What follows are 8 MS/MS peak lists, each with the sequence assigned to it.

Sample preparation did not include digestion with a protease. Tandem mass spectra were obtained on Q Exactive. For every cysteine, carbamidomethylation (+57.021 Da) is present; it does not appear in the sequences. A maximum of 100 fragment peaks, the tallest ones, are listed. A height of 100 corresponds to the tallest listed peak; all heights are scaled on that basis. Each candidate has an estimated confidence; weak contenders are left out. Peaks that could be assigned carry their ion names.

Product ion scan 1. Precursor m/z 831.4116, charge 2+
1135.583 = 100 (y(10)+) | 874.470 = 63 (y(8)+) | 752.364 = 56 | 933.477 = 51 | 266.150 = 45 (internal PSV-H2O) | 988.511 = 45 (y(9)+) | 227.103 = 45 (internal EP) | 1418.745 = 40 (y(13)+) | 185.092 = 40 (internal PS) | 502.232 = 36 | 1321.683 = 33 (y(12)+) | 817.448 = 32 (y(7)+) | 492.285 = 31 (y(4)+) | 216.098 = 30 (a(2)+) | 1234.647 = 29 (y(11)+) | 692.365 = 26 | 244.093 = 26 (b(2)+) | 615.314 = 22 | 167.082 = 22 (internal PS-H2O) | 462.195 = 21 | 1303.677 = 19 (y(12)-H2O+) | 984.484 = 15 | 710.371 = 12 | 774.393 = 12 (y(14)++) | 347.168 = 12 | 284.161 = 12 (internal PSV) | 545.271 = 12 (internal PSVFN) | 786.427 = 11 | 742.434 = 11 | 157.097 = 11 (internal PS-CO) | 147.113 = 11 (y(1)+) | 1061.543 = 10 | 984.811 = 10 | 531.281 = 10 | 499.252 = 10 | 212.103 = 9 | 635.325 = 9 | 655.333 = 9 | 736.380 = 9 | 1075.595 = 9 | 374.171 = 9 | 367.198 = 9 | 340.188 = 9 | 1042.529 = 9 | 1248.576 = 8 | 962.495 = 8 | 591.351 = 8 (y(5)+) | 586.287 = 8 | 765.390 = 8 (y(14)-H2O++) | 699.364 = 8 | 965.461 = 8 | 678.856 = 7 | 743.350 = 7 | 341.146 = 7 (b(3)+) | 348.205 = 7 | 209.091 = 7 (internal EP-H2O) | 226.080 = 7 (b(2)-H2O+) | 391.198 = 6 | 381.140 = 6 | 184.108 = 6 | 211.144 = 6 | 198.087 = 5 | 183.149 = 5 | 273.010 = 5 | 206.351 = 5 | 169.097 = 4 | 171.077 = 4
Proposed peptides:
1) NEPSVFNGPEVTMLK (confidence 0.99)
Modifications: none
Theoretical neutral mass: 1660.8131 Da
Matched intensity: 58%
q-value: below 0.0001
Protein: Neutral alpha-glucosidase AB (Ganab, Q8BHN3)
Precursor neutral mass: 1660.809 Da

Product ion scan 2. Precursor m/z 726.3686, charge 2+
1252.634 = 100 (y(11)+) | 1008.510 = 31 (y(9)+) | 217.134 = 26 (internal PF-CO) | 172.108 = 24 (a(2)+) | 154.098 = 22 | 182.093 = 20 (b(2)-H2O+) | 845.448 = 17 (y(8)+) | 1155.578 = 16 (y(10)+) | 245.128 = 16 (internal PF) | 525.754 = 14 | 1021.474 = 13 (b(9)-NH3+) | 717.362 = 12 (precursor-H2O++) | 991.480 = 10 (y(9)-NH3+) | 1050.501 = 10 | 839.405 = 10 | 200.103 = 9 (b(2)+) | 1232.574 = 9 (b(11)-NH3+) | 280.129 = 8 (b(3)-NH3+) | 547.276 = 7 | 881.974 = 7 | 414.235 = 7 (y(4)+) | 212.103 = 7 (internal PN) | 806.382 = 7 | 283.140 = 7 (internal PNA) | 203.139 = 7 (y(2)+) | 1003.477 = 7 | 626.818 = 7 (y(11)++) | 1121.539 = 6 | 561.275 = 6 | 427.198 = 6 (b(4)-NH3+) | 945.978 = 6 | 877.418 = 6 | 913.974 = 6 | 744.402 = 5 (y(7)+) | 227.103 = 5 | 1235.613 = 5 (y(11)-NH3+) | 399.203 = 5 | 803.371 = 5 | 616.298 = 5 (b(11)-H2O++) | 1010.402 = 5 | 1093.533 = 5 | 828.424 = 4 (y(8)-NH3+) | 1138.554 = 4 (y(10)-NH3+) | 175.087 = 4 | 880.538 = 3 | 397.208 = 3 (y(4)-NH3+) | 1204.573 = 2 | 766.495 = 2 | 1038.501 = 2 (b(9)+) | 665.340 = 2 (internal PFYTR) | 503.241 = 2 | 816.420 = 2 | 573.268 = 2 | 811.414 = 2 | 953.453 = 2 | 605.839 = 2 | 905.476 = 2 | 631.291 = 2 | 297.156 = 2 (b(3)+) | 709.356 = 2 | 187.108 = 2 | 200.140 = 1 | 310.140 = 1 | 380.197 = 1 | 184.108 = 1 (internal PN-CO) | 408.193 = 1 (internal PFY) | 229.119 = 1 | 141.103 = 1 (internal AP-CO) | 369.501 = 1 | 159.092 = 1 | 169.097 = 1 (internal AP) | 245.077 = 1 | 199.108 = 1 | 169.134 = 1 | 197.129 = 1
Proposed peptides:
1) QAPFYTRSSPNAL (confidence 0.99)
Modifications: none
Theoretical neutral mass: 1450.7205 Da
Matched intensity: 68%
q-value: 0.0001
Protein: Endothelin-converting enzyme 1 (Ece1, Q4PZA2)
Precursor neutral mass: 1450.723 Da

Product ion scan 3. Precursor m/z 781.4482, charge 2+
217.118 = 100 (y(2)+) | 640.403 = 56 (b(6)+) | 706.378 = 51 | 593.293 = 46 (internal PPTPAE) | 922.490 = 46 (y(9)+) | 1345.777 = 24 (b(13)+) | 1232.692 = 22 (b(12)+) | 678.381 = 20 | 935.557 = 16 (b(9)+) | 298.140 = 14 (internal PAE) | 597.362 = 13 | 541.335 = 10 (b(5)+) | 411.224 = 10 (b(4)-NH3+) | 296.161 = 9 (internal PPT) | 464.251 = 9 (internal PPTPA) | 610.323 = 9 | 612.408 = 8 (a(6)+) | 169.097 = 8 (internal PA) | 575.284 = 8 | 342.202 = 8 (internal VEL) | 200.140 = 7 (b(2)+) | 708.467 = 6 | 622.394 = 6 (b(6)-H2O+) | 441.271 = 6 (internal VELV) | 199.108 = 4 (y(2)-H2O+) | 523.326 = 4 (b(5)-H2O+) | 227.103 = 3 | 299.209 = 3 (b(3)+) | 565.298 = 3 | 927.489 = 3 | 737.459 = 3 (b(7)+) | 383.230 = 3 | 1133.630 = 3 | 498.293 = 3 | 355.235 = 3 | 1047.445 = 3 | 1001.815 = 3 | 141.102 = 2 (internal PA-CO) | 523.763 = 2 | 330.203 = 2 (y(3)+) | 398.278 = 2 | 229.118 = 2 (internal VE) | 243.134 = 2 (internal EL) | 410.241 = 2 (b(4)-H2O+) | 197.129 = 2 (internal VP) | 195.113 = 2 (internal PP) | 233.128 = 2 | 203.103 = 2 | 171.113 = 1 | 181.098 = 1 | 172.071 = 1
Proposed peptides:
1) AKVELVPPTPAEIPT (confidence 0.99)
Modifications: none
Theoretical neutral mass: 1560.8763 Da
Matched intensity: 75%
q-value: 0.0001
Protein: ATP synthase F(0) complex subunit g, mitochondrial (Atp5mg, Q9CPQ8)
Precursor neutral mass: 1560.882 Da

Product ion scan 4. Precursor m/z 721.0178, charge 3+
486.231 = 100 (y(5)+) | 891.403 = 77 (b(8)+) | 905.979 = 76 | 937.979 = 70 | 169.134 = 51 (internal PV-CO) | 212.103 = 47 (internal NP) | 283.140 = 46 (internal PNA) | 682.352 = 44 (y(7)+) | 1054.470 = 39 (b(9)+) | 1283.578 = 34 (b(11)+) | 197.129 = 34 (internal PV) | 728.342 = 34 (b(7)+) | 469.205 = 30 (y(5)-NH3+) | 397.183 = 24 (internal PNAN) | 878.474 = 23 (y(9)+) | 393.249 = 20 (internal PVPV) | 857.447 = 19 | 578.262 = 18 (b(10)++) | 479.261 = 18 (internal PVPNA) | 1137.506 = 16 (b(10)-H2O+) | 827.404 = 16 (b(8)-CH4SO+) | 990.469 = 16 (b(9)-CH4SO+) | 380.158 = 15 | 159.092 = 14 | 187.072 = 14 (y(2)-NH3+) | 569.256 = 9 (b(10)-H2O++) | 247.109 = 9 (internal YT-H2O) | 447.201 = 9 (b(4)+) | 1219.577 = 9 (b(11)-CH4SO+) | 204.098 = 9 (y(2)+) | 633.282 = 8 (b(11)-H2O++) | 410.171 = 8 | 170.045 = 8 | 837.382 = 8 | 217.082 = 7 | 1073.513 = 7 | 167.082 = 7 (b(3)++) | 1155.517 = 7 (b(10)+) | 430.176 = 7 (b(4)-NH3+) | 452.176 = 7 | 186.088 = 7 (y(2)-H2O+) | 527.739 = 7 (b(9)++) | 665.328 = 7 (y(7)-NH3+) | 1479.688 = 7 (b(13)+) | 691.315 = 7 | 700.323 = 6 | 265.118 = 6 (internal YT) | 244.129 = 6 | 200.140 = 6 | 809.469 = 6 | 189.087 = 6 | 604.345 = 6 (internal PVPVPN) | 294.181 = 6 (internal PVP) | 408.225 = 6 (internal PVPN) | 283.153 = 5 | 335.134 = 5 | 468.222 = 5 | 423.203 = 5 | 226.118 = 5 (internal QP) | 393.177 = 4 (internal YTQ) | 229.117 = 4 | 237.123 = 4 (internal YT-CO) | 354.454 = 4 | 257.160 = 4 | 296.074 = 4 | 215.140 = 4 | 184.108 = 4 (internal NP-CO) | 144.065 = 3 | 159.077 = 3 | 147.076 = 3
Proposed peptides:
1) KGM[Oxidation]NPPSYYTQPVPVPNANA (confidence 0.99)
Modifications: oxidation on M3
Theoretical neutral mass: 2160.0310 Da
Matched intensity: 72%
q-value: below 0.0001
Protein: Lipopolysaccharide-induced tumor necrosis factor-alpha factor homolog (Litaf, Q9JLJ0)
Precursor neutral mass: 2160.032 Da

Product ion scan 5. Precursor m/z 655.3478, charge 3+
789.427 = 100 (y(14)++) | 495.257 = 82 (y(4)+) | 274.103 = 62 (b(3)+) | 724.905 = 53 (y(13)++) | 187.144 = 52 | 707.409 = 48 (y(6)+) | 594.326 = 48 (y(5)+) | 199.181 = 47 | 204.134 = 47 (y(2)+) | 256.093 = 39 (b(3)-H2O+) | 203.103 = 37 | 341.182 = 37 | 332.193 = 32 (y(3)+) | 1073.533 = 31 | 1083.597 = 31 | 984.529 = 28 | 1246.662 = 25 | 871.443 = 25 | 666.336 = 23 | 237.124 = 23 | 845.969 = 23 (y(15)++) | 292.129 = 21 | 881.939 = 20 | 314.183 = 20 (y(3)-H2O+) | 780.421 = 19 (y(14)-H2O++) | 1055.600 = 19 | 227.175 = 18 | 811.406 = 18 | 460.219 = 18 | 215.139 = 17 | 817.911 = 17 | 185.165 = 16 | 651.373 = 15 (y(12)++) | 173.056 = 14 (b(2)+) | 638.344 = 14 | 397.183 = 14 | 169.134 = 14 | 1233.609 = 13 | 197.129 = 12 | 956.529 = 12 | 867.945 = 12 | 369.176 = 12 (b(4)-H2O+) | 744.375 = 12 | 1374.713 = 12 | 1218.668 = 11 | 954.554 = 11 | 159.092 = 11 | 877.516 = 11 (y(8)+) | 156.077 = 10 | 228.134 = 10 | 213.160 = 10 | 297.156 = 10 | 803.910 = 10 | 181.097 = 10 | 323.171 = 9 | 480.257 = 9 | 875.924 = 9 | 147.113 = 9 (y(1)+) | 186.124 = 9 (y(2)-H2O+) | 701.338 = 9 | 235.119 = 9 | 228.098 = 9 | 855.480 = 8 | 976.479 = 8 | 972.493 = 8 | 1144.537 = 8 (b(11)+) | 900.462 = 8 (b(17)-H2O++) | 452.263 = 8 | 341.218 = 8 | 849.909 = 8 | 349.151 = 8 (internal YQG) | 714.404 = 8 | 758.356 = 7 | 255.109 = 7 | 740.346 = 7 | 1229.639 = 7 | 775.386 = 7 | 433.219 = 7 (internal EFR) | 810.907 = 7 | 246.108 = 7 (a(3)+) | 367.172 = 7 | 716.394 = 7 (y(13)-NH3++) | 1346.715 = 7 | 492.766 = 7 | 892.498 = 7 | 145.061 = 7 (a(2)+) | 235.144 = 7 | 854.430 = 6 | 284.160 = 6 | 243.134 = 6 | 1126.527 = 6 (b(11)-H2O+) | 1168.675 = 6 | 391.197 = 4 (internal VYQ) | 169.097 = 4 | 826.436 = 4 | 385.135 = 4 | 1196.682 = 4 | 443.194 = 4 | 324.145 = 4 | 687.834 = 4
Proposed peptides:
1) GDTIEFRGPNGLLVYQGK (confidence 0.99)
Modifications: none
Theoretical neutral mass: 1963.0163 Da
Matched intensity: 42%
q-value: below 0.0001
Protein: NADH-cytochrome b5 reductase 3 (Cyb5r3, Q9DCN2)
Precursor neutral mass: 1963.022 Da

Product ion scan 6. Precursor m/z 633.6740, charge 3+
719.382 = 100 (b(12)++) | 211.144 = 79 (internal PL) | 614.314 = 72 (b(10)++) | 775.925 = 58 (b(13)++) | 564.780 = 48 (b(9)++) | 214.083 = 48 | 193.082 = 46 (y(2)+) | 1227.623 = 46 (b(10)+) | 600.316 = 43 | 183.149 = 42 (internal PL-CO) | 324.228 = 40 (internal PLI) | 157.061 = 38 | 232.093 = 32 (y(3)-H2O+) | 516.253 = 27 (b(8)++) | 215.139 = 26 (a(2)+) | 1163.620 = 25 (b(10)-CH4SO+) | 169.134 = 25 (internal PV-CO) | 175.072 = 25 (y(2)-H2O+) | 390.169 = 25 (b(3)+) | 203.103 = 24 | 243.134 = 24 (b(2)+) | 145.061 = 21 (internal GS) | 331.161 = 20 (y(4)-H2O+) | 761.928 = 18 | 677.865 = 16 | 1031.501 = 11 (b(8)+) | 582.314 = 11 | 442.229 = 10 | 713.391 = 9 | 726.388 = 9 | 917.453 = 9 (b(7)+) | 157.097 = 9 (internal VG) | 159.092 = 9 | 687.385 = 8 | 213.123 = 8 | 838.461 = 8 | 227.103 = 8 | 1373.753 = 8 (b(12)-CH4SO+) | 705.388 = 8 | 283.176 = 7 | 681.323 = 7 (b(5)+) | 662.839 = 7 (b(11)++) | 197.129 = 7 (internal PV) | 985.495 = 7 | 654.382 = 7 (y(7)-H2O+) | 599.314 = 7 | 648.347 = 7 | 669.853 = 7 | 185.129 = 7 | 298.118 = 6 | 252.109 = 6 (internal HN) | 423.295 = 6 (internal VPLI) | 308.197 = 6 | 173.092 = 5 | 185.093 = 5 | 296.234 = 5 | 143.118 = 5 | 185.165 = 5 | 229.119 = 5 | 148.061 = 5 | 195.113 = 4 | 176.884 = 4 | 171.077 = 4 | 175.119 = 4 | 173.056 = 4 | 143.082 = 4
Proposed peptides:
1) LEM[Oxidation]YKVHNPVPLIVGSS (confidence 0.99)
Modifications: oxidation on M3
Theoretical neutral mass: 1897.9972 Da
Matched intensity: 69%
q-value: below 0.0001
Protein: Integrin alpha-X (Itgax, Q9QXH4)
Precursor neutral mass: 1898.000 Da

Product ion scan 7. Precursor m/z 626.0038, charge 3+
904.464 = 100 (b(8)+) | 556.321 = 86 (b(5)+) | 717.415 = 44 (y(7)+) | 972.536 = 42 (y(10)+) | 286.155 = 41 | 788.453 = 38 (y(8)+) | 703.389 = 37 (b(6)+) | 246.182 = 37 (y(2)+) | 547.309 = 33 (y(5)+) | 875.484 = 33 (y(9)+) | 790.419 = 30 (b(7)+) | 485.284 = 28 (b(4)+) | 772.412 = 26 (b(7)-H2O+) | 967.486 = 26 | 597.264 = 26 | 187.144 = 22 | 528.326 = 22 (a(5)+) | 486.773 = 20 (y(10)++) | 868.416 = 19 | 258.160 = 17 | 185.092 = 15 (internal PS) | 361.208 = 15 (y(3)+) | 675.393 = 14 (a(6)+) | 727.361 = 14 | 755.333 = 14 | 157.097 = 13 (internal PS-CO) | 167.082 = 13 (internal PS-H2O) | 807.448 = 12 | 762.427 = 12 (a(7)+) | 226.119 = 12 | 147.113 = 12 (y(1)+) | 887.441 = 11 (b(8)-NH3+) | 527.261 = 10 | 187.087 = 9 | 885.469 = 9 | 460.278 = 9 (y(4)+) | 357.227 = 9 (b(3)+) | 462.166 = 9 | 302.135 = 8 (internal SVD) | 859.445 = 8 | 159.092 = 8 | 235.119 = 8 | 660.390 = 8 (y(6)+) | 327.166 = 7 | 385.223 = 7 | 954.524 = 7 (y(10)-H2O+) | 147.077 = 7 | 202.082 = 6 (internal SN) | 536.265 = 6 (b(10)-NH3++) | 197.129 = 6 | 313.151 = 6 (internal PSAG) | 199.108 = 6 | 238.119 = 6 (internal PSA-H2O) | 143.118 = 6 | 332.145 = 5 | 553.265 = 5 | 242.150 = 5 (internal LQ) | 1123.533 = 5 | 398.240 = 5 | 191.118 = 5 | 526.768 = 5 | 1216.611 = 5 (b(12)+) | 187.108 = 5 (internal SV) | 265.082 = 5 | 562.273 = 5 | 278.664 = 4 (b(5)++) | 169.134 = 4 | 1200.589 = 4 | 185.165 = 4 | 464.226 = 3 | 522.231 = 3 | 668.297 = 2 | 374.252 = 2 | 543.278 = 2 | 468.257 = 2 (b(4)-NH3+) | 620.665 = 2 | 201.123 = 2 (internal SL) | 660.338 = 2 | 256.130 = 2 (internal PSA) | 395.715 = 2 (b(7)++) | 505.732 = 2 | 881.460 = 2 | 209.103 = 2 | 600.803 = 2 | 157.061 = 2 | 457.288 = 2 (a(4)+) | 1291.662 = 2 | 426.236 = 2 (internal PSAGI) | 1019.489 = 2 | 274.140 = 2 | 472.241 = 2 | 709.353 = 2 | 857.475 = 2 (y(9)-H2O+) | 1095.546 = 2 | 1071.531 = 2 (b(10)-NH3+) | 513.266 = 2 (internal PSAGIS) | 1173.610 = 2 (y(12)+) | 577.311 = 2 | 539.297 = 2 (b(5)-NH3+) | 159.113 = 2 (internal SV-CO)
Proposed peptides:
1) RSLQAFSNPSAGISVDVK (confidence 0.99)
Modifications: none
Theoretical neutral mass: 1874.9850 Da
Matched intensity: 67%
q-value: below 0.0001
Protein: 5'-3' exonuclease PLD4 (Pld4, Q8BG07)
Precursor neutral mass: 1874.990 Da

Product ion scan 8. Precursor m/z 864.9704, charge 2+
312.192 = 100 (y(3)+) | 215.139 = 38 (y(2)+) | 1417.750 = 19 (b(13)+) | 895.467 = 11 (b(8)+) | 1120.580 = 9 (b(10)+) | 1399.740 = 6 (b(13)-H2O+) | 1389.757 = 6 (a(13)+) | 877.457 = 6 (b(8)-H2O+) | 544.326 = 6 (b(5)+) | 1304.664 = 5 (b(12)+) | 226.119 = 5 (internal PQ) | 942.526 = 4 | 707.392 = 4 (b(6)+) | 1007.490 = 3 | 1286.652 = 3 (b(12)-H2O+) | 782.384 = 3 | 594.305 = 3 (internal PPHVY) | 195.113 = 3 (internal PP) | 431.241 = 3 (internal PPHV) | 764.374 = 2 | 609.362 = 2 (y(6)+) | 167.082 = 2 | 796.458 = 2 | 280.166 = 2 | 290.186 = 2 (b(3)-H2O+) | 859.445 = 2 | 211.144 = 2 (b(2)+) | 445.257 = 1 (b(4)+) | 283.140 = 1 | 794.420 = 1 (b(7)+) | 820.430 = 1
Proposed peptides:
1) LPPHVYSTPQPSLPPV (confidence 0.99)
Modifications: none
Theoretical neutral mass: 1727.9247 Da
Matched intensity: 91%
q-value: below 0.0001
Protein: Protein PRRC1 (Prrc1, Q3UPH1)
Precursor neutral mass: 1727.926 Da